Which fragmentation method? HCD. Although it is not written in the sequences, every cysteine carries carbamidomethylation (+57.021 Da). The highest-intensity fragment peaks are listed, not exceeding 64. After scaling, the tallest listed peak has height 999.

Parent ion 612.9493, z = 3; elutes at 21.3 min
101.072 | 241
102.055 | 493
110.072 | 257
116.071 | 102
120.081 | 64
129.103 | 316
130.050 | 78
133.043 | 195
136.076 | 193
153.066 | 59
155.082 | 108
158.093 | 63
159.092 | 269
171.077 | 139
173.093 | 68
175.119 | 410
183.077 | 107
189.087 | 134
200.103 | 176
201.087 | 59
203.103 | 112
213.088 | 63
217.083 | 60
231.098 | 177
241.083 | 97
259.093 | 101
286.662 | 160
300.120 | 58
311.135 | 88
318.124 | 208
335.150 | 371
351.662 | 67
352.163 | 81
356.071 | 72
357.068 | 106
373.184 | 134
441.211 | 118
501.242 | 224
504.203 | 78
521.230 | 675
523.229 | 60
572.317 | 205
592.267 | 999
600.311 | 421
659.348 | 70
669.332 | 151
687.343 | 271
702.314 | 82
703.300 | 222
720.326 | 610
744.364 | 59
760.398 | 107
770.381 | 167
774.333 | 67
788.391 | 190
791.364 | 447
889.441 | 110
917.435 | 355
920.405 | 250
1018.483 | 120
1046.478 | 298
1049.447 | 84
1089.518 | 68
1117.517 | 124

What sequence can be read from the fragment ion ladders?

A precursor at m/z 612.9493 with charge 3+ means a neutral mass of 1835.826 Da.

Reading from the C-terminal end, the y series starts at water plus a proton (19.018):
y1 175.119: +156.101 = R
y2 335.150: +160.031 = C(+57.02)
y3 521.230: +186.080 = W
y4 592.267: +71.037 = A
y5 720.326: +128.059 = Q
y6 791.364: +71.038 = A
y7 920.405: +129.041 = E
y8 1049.447: +129.042 = E
From the last y ion to the intact peptide (MH+): 787.39 = a gap of unknown composition

b ladder, read from the N-terminal end, beginning with a proton (1.007):
b2 217.083: +216.076 = possibly D + T, or E + S
b3 373.184: +156.101 = R
b4 501.242: +128.058 = Q
b5 600.311: +99.069 = V
b6 687.343: +87.032 = S
b7 788.391: +101.048 = T
b8 917.435: +129.044 = E
b9 1046.478: +129.043 = E
b10 1117.517: +71.039 = A

From these steps alone: <216.076>RQVSTEEAQAWCR.

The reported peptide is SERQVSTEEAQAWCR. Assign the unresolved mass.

The gap of 216.076 is SE, calculated 216.075.
Its calculated mass is 1835.822 Da, and the precursor gives 1835.826.

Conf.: 99%
Identified fragments: 175.12 [y1] | 335.15 [y2] | 521.23 [y3] | 592.27 [y4] | 720.33 [y5] | 791.36 [y6] | 920.41 [y7] | 1049.45 [y8] | 217.08 [b2] | 373.18 [b3] | 501.24 [b4] | 600.31 [b5] | 687.34 [b6] | 788.39 [b7] | 917.44 [b8] | 1046.48 [b9] | 1117.52 [b10] | 158.09 [y1-NH3] | 318.12 [y2-NH3] | 504.20 [y3-NH3] | 703.30 [y5-NH3] | 774.33 [y6-NH3] | 669.33 [b6-H2O] | 770.38 [b7-H2O] | 189.09 [a2] | 572.32 [a5] | 659.35 [a6] | 760.40 [a7] | 889.44 [a8] | 1018.48 [a9] | 1089.52 [a10] | 173.09 [EA-CO internal] | 183.08 [EA-H2O internal] | 200.10 [AQ internal] | 201.09 [EA internal] | 203.10 [TE-CO internal] | 213.09 [TE-H2O internal] | 231.10 [TE internal] | 241.08 [EE-H2O internal] | 259.09 [EE internal] | 101.07 [immonium Q] | 102.06 [immonium E] | 133.04 [immonium C(cam)] | 159.09 [immonium W]